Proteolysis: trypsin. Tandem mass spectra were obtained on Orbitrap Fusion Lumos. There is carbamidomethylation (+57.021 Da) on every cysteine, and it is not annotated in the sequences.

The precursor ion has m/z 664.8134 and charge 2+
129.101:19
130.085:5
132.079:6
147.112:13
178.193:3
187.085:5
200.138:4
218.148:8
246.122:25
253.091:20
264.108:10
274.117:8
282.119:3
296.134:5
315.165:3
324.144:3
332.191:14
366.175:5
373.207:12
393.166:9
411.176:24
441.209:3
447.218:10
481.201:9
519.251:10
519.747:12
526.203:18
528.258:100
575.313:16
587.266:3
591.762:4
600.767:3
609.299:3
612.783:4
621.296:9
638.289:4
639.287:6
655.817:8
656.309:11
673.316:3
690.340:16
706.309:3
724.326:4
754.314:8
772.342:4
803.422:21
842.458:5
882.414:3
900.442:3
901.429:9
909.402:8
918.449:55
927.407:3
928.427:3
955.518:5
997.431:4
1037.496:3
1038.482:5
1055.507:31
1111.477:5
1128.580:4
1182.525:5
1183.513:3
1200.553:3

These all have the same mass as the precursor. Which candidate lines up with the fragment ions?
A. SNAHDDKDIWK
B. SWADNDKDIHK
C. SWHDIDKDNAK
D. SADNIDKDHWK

Candidate C, SWHDIDKDNAK. Matches (b and y ions) = 4 for A, 7 for B, 20 for C and 6 for D.

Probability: 99%
Matched peaks: 129.101: y1-H2O | 130.085: y1-NH3 | 147.112: y1 | 200.138: y2-H2O | 218.148: y2 | 246.122: a2 | 253.091: int(HD) | 274.117: b2 | 315.165: y3-NH3 | 324.144: int(WH) | 332.191: y3 | 366.175: int(HDI) | 393.166: b3-H2O | 411.176: b3 | 447.218: y4 | 481.201: int(HDID) | 519.251: y9-H2O²⁺ | 519.747: y9-NH3²⁺ | 526.203: b4 | 528.258: y9²⁺ | 575.313: y5 | 591.762: b10²⁺ | 612.783: y10-NH3²⁺ | 621.296: y10²⁺ | 639.287: b5 | 673.316: y6-NH3 | 690.340: y6 | 754.314: b6 | 803.422: y7 | 882.414: b7 | 900.442: y8-H2O | 901.429: y8-NH3 | 918.449: y8 | 997.431: b8 | 1037.496: y9-H2O | 1038.482: y9-NH3 | 1055.507: y9 | 1111.477: b9